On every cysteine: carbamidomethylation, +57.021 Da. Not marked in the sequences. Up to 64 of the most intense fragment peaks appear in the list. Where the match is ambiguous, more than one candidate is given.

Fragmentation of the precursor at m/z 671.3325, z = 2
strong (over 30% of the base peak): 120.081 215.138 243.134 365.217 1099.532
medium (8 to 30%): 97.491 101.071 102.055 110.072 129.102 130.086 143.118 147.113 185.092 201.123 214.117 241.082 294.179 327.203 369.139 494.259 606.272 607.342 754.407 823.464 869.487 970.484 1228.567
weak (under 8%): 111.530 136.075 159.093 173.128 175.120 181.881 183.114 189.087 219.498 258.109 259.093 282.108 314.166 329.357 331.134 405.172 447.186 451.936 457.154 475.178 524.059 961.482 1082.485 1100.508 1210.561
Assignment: IEETDFLEAFK - 0.99
Mods: none; Intensity explained: 63%; Protein match: ATPase family gene 2 protein homolog B (Afg2b, A0A7N9VSG0)
Annotation: 102.055 is E immonium | 120.081 is F immonium | 129.102 is y1-H2O | 130.086 is y1-NH3 | 147.113 is y1 | 215.138 is a2 | 241.082 is internal-EE-H2O | 243.134 is b2 | 259.093 is internal-EE | 294.179 is y2 | 365.217 is y3 | 494.259 is y4 | 606.272 is y10-NH3²⁺ | 607.342 is y5 | 754.407 is y6 | 970.484 is y8 | 1099.532 is y9 | 1210.561 is y10-H2O | 1228.567 is y10

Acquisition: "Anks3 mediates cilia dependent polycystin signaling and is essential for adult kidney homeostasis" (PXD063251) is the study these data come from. In terms of species, the sample is from Mus musculus. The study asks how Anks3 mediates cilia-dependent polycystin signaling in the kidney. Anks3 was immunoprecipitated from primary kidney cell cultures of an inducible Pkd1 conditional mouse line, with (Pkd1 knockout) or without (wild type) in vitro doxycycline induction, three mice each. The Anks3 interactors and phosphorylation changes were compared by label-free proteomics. Recorded for this sample: strain: Pkd1 flox/flox; Pax8rtTA; TetOCre; material: primary kidney cell culture; extract: anti-Anks3 immunoprecipitate, 75 kDa gel band. Proteolytic enzyme: trypsin. Measured on Q Exactive Plus.